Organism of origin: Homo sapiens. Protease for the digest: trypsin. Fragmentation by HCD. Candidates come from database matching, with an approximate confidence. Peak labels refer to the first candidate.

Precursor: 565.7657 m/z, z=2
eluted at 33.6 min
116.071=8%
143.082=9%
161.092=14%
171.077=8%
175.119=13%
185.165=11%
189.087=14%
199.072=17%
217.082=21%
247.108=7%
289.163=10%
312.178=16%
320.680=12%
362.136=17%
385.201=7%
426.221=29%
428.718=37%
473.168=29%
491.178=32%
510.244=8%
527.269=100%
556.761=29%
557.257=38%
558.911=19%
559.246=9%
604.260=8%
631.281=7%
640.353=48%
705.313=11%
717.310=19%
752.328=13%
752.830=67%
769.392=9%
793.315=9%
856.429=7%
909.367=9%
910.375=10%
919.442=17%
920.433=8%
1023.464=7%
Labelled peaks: y1 (175.119) | y2 (312.178) | y3 (426.221) | y4 (527.269) | y5 (640.353) | y5^2 (320.680) | y6 (769.392) | y6^2 (385.201) | y7 (856.429) | y7^2 (428.718) | b3 (362.136) | b4 (491.178) | b5 (604.260) | b6 (705.313) | b4-18 (473.168) | a2 (247.108) | parent-18^2 (556.761) | parent-17^2 (557.257) | internal-SE-28 (189.087) | internal-SE-18 (199.072) | internal-SE (217.082)
Proposed peptide: (-17.03)-QYSEITNHR
P(correct): 99%
Modifications: cyclisation to pyroglutamate on the N-terminus
Theoretical neutral mass: 1129.5152 Da
Explained intensity: 66%
Cleavages seen: 7 of 8
Protein's organism: Homo sapiens
Neutral mass: 1129.517 Da
Order not fixed by the main ion series: Q1-Y2